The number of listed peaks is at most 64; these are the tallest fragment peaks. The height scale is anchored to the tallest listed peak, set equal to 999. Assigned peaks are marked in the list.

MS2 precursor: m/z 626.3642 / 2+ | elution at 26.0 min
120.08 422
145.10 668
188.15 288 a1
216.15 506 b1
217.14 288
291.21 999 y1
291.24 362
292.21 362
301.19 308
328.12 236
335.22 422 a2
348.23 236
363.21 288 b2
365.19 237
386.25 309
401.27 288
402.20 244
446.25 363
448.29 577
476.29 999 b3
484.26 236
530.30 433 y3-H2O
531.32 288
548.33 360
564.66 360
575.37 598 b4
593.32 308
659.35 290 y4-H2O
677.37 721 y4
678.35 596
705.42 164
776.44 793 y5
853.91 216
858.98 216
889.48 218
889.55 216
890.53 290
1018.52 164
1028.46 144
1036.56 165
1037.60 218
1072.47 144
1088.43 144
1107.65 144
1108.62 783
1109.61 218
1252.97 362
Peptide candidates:
#1 (itraq4)-AFLVEEQK(itraq4), high
PTMs: an iTRAQ 4-plex tag on the N-terminus and an iTRAQ 4-plex tag on K8
Chemical formula: C52[13C]6H94N12[15N]2O16
Precursor error: +1.9 ppm
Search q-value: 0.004
Precursor neutral mass: 1250.714 Da
Order not shown by the fragments: E5-Q7

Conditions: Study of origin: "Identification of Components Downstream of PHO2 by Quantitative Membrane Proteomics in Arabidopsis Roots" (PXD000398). Taxonomy: Arabidopsis thaliana. Sample conditions: material: root; fraction: SCX fraction 48. Protease for the digest: trypsin. The experiment used TripleTOF 5600 as its mass spectrometer.